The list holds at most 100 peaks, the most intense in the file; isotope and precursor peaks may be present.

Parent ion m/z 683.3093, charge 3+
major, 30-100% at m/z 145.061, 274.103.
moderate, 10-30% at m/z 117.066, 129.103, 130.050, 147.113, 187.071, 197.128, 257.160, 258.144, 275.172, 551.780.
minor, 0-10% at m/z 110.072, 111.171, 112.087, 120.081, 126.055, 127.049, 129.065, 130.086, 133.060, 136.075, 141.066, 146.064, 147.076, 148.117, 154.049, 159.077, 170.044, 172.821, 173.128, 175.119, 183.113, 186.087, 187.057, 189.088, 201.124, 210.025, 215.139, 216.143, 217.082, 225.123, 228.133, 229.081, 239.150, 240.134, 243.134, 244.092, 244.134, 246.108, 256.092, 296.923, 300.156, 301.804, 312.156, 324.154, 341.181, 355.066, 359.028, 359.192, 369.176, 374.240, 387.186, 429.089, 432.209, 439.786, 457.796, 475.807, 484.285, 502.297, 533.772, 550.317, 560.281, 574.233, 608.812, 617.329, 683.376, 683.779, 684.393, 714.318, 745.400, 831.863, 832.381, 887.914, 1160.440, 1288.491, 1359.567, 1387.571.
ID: SGEISEDDARDQQDQVQK (good)
PTMs: none
Calculated monoisotopic mass: 2046.9090 Da
Error: -1.4 ppm
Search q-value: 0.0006
Species: Synechococcus elongatus
Labelled peaks: y1 = 147.113 | y2 = 275.172 | y3 = 374.240 | y4 = 502.297 | y5 = 617.329 | y15(2+) = 887.914 | b2 = 145.061 | b3 = 274.103 | b4 = 387.186 | y1-18 = 129.103 | y1-17 = 130.086 | y2-18 = 257.160 | y2-17 = 258.144 | y4-18 = 484.285 | b2-18 = 127.049 | b3-18 = 256.092 | b4-18 = 369.176 | a2 = 117.066 | a3 = 246.108 | a4 = 359.192 | int(GE-28) = 159.077 | int(IS-28) = 173.128 | int(IS-18) = 183.113 | int(GE) = 187.071 | int(SE-28) = 189.088 | int(IS) = 201.124 | int(EI-28) = 215.139 | int(SE) = 217.082 | int(EI-18) = 225.123 | int(QV) = 228.133 | int(EI) = 243.134 | int(DQ) = 244.092 | int(GEI) = 300.156 | imm. R-17 = 112.087 | b2 isotope = 146.064 | y1 isotope = 148.117 | int(EI-28) isotope = 216.143

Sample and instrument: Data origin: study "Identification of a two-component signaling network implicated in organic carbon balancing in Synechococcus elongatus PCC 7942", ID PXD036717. The sample was prepared from Synechococcus elongatus PCC 7942 = FACHB-805. Experimental condition: strain: PCC 7942; material: cells; genotype: sucrose export strain (CscB-SPS); extract: streptavidin-enriched biotinylated proteins; comparison: RpaA-APEX2 bait versus parent strain without fusion. The digest was prepared with trypsin. These spectra were measured on Q Exactive. Where isotope peaks gave a fragment's charge, it was converted to its singly charged m/z.